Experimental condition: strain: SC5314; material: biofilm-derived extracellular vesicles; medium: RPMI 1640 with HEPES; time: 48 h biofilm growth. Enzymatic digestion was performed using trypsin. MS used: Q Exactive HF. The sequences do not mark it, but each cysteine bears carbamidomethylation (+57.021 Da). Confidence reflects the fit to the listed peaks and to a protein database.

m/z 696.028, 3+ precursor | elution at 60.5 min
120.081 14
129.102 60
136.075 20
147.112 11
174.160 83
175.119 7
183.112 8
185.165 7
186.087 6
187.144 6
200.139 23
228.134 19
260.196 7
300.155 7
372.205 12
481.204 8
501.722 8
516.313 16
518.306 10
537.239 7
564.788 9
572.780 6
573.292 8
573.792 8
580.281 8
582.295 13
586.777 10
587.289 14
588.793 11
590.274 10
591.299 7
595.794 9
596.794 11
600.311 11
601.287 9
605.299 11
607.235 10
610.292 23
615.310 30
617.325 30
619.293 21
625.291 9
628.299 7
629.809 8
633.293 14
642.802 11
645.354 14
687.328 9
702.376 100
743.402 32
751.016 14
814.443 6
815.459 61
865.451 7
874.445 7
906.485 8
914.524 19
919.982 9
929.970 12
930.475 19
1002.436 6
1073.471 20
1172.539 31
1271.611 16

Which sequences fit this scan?
NLEESGEKDAVVIGELVER [very high]

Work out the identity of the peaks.
175.119 is y1; 200.139 is a2; 228.134 is b2; 300.155 is int IGE; 501.722 is b9²⁺; 516.313 is y4; 537.239 is b10²⁺; 586.777 is b11²⁺; 645.354 is y5; 702.376 is y6; 815.459 is y7; 865.451 is y16²⁺; 914.524 is y8; 929.970 is y17²⁺; 930.475 is y17²⁺ 13C; 1002.436 is b9; 1073.471 is b10; 1172.539 is b11; 1271.611 is b12